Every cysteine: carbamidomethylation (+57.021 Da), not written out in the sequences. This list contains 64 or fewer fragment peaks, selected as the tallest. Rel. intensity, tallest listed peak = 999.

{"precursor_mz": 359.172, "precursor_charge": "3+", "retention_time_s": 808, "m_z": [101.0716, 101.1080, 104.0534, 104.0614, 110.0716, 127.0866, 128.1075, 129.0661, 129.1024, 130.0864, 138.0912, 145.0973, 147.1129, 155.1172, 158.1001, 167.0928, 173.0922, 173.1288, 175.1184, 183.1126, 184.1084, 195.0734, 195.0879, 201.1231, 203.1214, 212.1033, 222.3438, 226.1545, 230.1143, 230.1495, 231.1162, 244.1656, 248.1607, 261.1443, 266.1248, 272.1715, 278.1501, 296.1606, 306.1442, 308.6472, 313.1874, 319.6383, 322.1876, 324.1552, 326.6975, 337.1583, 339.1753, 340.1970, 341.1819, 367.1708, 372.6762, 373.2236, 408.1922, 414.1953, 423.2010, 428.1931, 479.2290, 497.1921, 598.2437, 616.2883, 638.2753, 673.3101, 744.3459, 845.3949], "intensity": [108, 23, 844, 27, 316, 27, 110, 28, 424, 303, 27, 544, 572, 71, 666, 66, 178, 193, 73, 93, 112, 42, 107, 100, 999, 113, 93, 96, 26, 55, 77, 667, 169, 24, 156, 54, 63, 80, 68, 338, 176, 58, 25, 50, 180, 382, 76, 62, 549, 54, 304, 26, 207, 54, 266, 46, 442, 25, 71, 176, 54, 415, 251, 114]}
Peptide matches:
1. MVTAGHACTK 99%
Modified residues: only the fixed ones | Chemical formula: C43H74N14O14S2 | Backbone bonds with an ion: 8 of 9 | Source protein: Fructose-bisphosphate aldolase B (ALDOB, P05062) | Protein positions: 233-242
Marked peaks: internal-AG-CO 101.0716; immonium K 101.1080; immonium M 104.0534; immonium H 110.0716; internal-AG 129.0661; y1-H2O 129.1024; y1-NH3 130.0864; internal-TA-CO 145.0973; y1 147.1129; internal-GH-CO 167.0928; internal-TA 173.0922; internal-VT-CO 173.1288; internal-VT-H2O 183.1126; internal-GH 195.0879; internal-VT 201.1231; a2 203.1214; internal-TAG-H2O 212.1033; internal-TAG 230.1143; y2-H2O 230.1495; b2 231.1162; y2 248.1607; internal-AGH 266.1248; y5++ 308.6472; y6++ 337.1583; internal-TAGH 367.1708; y7++ 372.6762; y3 408.1922; y8-H2O++ 414.1953; y8++ 423.2010; y4 479.2290; y5 616.2883; y6 673.3101; y7 744.3459; y8 845.3949

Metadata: Sample species: Homo sapiens. Recorded for this sample: material: liver tissue; method: LC-MS/MS, Q Exactive HF. Peptide fragmentation: HCD.